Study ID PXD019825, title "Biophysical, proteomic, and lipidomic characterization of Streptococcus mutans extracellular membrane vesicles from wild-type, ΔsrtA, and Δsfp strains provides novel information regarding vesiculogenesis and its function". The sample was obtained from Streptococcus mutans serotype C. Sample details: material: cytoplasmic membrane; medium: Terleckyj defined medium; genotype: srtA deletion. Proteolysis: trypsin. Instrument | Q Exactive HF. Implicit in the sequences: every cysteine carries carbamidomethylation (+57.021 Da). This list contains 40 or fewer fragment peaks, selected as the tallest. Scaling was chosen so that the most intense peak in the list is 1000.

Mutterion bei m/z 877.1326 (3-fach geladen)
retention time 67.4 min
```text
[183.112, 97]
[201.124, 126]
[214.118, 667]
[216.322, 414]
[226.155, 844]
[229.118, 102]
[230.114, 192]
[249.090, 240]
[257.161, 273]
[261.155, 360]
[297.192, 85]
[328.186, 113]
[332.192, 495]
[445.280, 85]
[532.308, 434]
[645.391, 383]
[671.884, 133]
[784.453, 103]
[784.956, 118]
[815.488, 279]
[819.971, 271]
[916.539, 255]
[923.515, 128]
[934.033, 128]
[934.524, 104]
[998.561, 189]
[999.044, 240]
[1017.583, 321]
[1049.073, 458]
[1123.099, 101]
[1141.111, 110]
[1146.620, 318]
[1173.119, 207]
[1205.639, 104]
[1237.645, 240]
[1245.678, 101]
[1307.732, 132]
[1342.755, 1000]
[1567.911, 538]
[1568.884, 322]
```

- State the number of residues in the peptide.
  It has 26 residues.

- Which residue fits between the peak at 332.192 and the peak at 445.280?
  A gap of 113.088 fits leucine or isoleucine (L/I), residue mass 113.084.

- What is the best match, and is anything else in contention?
  1) GVGATM[Oxidation]TEVEAPKPVETTGIISIANK: secure, 99%

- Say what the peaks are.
  1342.755 [y13], 226.155 [internal PK], 214.118 [b3], 1567.911 [y15], 332.192 [y3], 1049.073 [y20^2], 532.308 [y5], 645.391 [y6], 261.155 [y2], 1017.583 [y10], 1146.620 [y11], 815.488 [y8], 819.971 [y16^2], 916.539 [y9], 249.090 [internal TM[Oxidation]], 1173.119 [y22^2], 230.114 [internal GAT], 998.561 [y19^2], 671.884 [y13^2], 934.033 [y18^2], 201.124 [internal IS], 784.956 [y15^2 isotope], 1141.111 [y22-CH4SO^2], 784.453 [y15^2], 229.118 [internal EV], 183.112 [internal IS-H2O], 297.192 [internal APK], 445.280 [y4]

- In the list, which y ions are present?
  y2, y3, y4, y5, y6, y8, y9, y10, y11, y13, y15, y16, y18, y19, y20 and y22.

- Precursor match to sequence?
  Error +3.0 ppm vs. calculated m/z 877.1300.

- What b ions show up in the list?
  b3.